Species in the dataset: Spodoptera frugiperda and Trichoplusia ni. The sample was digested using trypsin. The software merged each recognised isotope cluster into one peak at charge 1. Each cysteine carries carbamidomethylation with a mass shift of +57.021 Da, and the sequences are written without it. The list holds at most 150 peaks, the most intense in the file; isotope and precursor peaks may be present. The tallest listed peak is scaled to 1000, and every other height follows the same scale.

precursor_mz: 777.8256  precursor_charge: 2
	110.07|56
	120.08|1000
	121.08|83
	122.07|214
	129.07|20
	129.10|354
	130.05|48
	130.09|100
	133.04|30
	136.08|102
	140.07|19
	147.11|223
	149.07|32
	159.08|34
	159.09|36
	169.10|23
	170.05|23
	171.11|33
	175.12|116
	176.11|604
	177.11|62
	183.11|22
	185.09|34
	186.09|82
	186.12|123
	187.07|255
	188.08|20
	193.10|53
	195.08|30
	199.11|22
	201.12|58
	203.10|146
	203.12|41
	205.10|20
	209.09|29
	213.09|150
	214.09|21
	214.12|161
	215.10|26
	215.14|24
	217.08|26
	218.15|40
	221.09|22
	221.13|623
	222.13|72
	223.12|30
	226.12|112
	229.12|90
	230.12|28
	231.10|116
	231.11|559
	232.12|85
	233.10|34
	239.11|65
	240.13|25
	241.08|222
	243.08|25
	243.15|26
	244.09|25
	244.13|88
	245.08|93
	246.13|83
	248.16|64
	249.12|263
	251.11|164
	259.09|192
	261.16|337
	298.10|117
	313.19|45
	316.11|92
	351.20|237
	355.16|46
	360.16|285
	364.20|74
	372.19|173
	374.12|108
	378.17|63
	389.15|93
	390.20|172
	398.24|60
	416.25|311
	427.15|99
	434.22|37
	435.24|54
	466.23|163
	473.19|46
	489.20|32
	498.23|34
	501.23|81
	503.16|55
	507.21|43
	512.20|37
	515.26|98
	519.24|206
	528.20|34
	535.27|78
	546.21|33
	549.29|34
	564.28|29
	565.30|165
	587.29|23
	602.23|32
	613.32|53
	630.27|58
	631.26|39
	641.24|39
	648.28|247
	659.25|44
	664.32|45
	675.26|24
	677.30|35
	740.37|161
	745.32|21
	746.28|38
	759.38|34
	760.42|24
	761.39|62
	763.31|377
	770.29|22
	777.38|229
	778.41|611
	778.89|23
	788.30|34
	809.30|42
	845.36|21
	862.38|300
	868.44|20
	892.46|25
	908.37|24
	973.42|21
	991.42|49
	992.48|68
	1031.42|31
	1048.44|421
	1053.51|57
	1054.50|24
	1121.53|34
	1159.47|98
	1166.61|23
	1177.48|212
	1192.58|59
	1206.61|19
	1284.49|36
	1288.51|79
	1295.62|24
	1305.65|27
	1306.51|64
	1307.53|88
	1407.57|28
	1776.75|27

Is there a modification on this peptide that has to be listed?
No modification to report.

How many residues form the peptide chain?
13 amino acid residues.

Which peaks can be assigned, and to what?
  147.11 y1 +K
  261.16 y2 +N
  390.20 y3 +E
  519.24 y4 +E
  648.28 y5 +E
  763.31 y6 +D
  862.38 y7 +V
  991.42 y8 +E
  1048.44 y9 +G
  1177.48 y10 +E
  1407.57 y12 +TE
  249.12 b2 +FT
  378.17 b3 +E
  507.21 b4 +E
  129.10 y1-H2O
  130.09 y1-NH3
  243.15 y2-H2O
  244.13 y2-NH3
  372.19 y3-H2O
  501.23 y4-H2O
  630.27 y5-H2O
  631.26 y5-NH3
  746.28 y6-NH3
  1031.42 y9-NH3
  1159.47 y10-H2O
  1288.51 y11-H2O
  231.11 b2-H2O
  360.16 b3-H2O
  489.20 b4-H2O
  675.26 b6-H2O
  221.13 a2
  159.08 internal EG-CO
  187.07 internal EG
  201.12 internal EV-CO
  203.10 internal TE-CO
  213.09 internal TE-H2O
  215.10 internal VD
  217.08 internal DE-CO
  229.12 internal EV
  231.10 internal TE
  241.08 internal EE-H2O
  244.09 internal EN
  245.08 internal DE
  259.09 internal EE
  298.10 internal EEG-H2O
  316.11 internal EEG
  374.12 internal DEE
  473.19 internal EVDE
  503.16 internal DEEE
  120.08 immonium F
  121.08 immonium F iso1
  188.08 internal EG iso1
  214.09 internal TE-H2O iso1
  222.13 a2 iso1
  230.12 internal EV iso1
  232.12 b2-H2O iso1

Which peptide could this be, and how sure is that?
FTEEGEVDEEENK, 99%

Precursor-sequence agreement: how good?
m/z calculated: 777.8257. Resulting error: -0.2 ppm.